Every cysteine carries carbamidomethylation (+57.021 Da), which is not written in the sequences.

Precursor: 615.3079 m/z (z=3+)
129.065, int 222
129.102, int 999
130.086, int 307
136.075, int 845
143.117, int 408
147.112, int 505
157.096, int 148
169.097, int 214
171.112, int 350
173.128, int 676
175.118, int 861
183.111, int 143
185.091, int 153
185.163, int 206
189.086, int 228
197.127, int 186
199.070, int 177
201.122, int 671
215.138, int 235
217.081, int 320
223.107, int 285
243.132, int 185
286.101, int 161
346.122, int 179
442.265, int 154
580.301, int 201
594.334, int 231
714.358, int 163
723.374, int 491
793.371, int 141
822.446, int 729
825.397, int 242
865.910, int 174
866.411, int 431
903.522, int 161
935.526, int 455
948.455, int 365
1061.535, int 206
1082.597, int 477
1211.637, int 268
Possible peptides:
1) ISSESEEFIVEQYKR: confident, 99%
Elemental formula: C81H126N20O29
Intensity explained: 52%
Bond coverage: 10 of 14
Organism: Sparus aurata
Precursor neutral mass: 1842.902 Da
Peak assignments: 136.08: immonium Y, 173.13: a2, 175.12: y1, 183.11: b2-H2O, 189.09: int. SE-CO, 199.07: int. SE-H2O, 201.12: b2, 217.08: int. SE, 346.12: int. ESE, 594.33: y4, 714.36: y11++, 723.37: y5, 822.45: y6, 865.91: y14++, 935.53: y7, 1082.60: y8, 1211.64: y9

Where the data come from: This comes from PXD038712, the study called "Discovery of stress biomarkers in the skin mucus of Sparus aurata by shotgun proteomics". The sample was prepared from Sparus aurata. The sample: material: skin mucus; treatment: repeated net-handling. The enzyme used for digestion was trypsin. Instrument for these spectra: Q Exactive.